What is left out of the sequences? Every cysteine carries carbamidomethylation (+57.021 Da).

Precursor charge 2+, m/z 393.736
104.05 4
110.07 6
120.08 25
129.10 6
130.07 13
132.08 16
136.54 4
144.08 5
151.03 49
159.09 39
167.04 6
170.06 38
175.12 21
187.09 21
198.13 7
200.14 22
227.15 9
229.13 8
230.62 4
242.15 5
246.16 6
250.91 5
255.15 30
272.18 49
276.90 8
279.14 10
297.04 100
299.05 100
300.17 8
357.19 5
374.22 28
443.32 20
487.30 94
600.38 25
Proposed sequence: WIIGAAR - confident
Modifications: none
Molecular formula: C37H59N11O8
Explained intensity: 36%
Bond coverage: 5 of 6
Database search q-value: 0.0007
Residues the ladder does not order: G4-A5
Ions assigned: 159.09 is imm(W), 175.12 is y1+, 229.13 is y2-NH3+, 242.15 is internal-IGA, 246.16 is y2+, 272.18 is a2+, 300.17 is b2+, 357.19 is y4-NH3+, 374.22 is y4+, 487.30 is y5+, 600.38 is y6+

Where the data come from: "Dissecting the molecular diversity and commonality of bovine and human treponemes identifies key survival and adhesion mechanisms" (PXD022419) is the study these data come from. Sample details: material: cell pellet. Enzyme: trypsin. These spectra were measured on Q Exactive.